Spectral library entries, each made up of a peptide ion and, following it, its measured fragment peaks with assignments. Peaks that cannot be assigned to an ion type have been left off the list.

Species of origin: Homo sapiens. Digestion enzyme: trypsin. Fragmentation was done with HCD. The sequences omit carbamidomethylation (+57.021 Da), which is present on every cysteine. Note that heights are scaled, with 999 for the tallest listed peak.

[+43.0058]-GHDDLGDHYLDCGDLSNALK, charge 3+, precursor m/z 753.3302
• 129.102  298 [y1-H2O]
• 130.086  395 [y1-NH3]
• 136.076  999 [immonium Y]
• 147.113  753 [y1]
• 186.088  110 [NA internal]
• 201.123  162 [LS internal]
• 210.099  219 [a2]
• 238.093  648 [b2]
• 253.093  148 [HD internal]
• 260.197  438 [y2]
• 310.115  166 [GDH internal]
• 315.167  125 [LSN internal]
• 331.234  187 [y3]
• 333.087  277 [DCG internal]
• 353.120  287 [b3]
• 386.203  149 [LSNA internal]
• 436.667  95 [b8-H2O++]
• 445.277  310 [y4]
• 445.672  970 [b8++]
• 448.114  221 [DCGD internal]
• 468.147  538 [b4]
• 518.199  101 [b9-H2O++]
• 527.204  235 [b9++]
• 527.706  264 [b9++ 13C]
• 532.308  266 [y5]
• 581.229  297 [b5]
• 583.747  105 [b10++]
• 638.256  114 [b6]
• 641.260  297 [b11++]
• 645.393  303 [y6]
• 735.273  116 [b7-H2O]
• 760.419  122 [y7]
• 807.299  704 [b14++]
• 817.440  280 [y8]
• 862.345  104 [a8]
• 863.840  98 [b15++]
• 864.345  171 [b15++ 13C]
• 890.339  373 [b8]
• 895.924  95 [y16++]
• 898.355  122 [b16-H2O++]
• 977.473  368 [y9]
• 1075.475  99 [y10-NH3]
• 1092.500  747 [y10]
• 1205.582  537 [y11]
• 1368.635  186 [y12]
Reliability: firm

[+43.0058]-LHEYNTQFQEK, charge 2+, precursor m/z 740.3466
• 120.081  186 [immonium F]
• 129.102  410 [a1]
• 130.086  258 [y1-NH3]
• 136.076  168 [immonium Y]
• 147.113  464 [y1]
• 216.098  66 [NT internal]
• 230.114  115 [TQ internal]
• 239.114  269 [HE-CO internal]
• 240.098  106 [QE-H2O internal]
• 249.099  133 [HE-H2O internal]
• 258.109  157 [QE internal]
• 258.145  476 [y2-H2O]
• 266.162  109 [a2]
• 267.109  543 [HE internal]
• 276.135  245 [QF internal]
• 276.156  282 [y2]
• 294.156  999 [b2]
• 377.183  68 [TQF internal]
• 386.204  331 [y3-H2O]
• 387.187  508 [y3-NH3]
• 389.145  109 [EYN-H2O internal]
• 392.176  83 [b6-H2O++]
• 395.205  150 [a3]
• 404.214  284 [y3]
• 405.177  105 [FQE internal]
• 407.156  73 [EYN internal]
• 412.163  96 [HEY-H2O internal]
• 423.199  644 [b3]
• 430.171  97 [HEY internal]
• 491.228  85 [NTQF internal]
• 507.223  99 [YNTQ internal]
• 544.217  77 [HEYN internal]
• 551.283  634 [y4]
• 586.264  161 [b4]
• 653.296  97 [y10-H2O++]
• 661.332  111 [y5-H2O]
• 662.303  657 [y10++]
• 679.341  118 [y5]
• 683.279  95 [b5-NH3]
• 700.304  154 [b5]
• 780.389  196 [y6]
• 783.341  104 [b6-H2O]
• 801.351  110 [b6]
• 894.435  277 [y7]
• 911.403  92 [b7-H2O]
• 912.390  75 [b7-NH3]
• 929.417  120 [b7]
• 1040.475  134 [y8-NH3]
• 1057.495  717 [y8]
• 1076.490  71 [b8]
• 1186.540  593 [y9]
Reliability: firm